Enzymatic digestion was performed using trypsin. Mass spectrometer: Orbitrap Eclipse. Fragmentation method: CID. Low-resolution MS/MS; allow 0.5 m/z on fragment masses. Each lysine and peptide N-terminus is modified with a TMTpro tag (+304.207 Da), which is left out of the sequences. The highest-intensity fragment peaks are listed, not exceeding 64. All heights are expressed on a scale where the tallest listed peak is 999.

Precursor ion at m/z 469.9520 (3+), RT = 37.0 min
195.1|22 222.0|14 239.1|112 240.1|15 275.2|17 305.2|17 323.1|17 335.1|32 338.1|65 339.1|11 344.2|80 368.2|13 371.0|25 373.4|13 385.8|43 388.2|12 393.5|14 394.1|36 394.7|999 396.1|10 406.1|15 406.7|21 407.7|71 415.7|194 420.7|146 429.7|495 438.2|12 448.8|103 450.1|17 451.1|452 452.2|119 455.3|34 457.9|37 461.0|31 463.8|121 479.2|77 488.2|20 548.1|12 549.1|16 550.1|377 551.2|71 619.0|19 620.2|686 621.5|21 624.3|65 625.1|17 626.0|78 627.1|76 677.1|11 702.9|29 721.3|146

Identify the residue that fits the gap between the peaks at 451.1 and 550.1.
The difference is 99.0, which corresponds to valine (V), residue mass 99.1.

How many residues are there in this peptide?
Its length is 7 residues.

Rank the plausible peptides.
TVDTHVK 0.99

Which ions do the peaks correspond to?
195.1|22 [?] 222.0|14 [?] 239.1|112 [?] 240.1|15 [?] 275.2|17 [?] 305.2|17 [?] 323.1|17 [?] 335.1|32 [?] 338.1|65 [?] 339.1|11 [?] 344.2|80 [y3²⁺] 368.2|13 [?] 371.0|25 [?] 373.4|13 [?] 385.8|43 [?] 388.2|12 [?] 393.5|14 [?] 394.1|36 [?] 394.7|999 [y4²⁺] 396.1|10 [?] 406.1|15 [?] 406.7|21 [?] 407.7|71 [?] 415.7|194 [?] 420.7|146 [b5-H2O²⁺] 429.7|495 [b5²⁺] 438.2|12 [?] 448.8|103 [?] 450.1|17 [?] 451.1|452 [y1] 452.2|119 [?] 455.3|34 [?] 457.9|37 [?] 461.0|31 [?] 463.8|121 [precursor-H2O³⁺] 479.2|77 [b6²⁺] 488.2|20 [?] 548.1|12 [?] 549.1|16 [?] 550.1|377 [y2] 551.2|71 [y2 iso1] 619.0|19 [?] 620.2|686 [b3] 621.5|21 [?] 624.3|65 [?] 625.1|17 [?] 626.0|78 [?] 627.1|76 [?] 677.1|11 [?] 702.9|29 [?] 721.3|146 [b4]

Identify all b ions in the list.
b3, b4, b5 and b6.

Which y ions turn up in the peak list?
y1, y2, y3 and y4.

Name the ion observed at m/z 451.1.
You are looking at y1 at m/z 451.1, which corresponds to the last residue (K), charge 1+.